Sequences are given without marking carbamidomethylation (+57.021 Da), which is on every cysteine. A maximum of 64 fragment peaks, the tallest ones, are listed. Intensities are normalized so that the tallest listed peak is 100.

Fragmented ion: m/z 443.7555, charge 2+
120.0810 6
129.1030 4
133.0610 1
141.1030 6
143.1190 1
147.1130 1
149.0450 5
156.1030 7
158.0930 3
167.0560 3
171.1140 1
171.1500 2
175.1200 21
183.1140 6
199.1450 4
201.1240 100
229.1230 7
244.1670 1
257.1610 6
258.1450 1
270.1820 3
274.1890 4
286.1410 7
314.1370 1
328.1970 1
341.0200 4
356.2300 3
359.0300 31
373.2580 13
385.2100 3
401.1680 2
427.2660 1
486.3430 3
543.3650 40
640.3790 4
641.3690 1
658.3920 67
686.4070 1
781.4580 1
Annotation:
y_1: 175.1200
y_2: 274.1890
y_3: 373.2580
y_4: 486.3430
y_5: 543.3650
y_6: 658.3920
b_4: 401.1680
y_1-NH3: 158.0930
y_2-NH3: 257.1610
y_3-NH3: 356.2300
y_6-H2O: 640.3790
y_6-NH3: 641.3690
a_2: 201.1240
internal GI-CO: 143.1190
internal GI: 171.1140
internal VV-CO: 171.1500
internal VV: 199.1450
internal GIV: 270.1820
internal IDG: 286.1410
internal DGIV: 385.2100
Peptide call: DIDGIVVR
Estimated probability: 99%
Lower-ranked matches: nothing close
Formula: C38H67N11O13; Mass error: +5.0 ppm; Explained intensity: 76%; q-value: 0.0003; Protein match: DSI-1VOC (At1g07645, A0A178W443); Location: 124-131; Organism: Arabidopsis thaliana; Order taken from the database: D1-I2

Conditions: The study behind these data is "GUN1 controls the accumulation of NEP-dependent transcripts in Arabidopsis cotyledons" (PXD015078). The biological source of the sample is Arabidopsis thaliana. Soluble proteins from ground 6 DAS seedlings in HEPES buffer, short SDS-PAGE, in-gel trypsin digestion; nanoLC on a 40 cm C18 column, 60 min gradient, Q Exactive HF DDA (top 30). Sample conditions: strain: Col-0; genotype: wild type; material: seedlings (cotyledons); treatment: none (no lincomycin); time: 6 days after sowing; extract: soluble protein fraction. Digestion: trypsin.